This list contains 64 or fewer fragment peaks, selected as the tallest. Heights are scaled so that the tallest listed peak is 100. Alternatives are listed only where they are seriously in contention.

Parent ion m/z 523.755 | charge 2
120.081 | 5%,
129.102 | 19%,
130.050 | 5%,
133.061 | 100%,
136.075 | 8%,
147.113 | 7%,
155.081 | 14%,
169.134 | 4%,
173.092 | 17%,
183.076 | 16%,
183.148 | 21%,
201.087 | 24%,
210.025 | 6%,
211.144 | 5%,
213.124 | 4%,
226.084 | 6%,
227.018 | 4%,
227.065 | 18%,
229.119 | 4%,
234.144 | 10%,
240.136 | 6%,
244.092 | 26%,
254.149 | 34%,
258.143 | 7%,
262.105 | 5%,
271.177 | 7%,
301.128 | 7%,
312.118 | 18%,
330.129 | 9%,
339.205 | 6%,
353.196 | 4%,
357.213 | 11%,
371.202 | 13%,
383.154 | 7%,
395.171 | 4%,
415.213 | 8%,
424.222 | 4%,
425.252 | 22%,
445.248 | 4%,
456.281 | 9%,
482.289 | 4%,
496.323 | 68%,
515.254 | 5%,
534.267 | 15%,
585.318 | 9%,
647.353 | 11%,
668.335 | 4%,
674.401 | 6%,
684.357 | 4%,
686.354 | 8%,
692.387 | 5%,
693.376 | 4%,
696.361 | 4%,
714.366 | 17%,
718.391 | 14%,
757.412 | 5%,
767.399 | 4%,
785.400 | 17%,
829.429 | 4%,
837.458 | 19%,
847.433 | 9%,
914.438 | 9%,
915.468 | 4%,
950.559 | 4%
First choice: KEVVEEAEN [99%]
PTMs: none
Molecular formula: C43H71N11O19
Intensity explained: 35%
Protein: Prothymosin alpha (PTMA, P06454)
Position in protein: 21-29
Species: Homo sapiens
Observed mass: 1045.495 Da
Specificity: one end was not made by the enzyme
Explained peaks: y1 at 133.06; b2-H2O at 240.14; y2-H2O at 244.09; b2 at 258.14; y2 at 262.11; internal EEA-H2O at 312.12; internal EEA at 330.13; b3-H2O at 339.21; b3 at 357.21; b4 at 456.28; b5 at 585.32; b6-H2O at 696.36; b6 at 714.37; a7 at 757.41; b7-H2O at 767.40; b7 at 785.40; b8 at 914.44

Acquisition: This sample is of Homo sapiens origin. Sample details: material: cell lysate; extract: RNA pulldown eluate (biotinylated pgRNA bait). The proteins were cleaved with trypsin. Spectra were acquired by HCD fragmentation; the instrument was Orbitrap Exploris 480.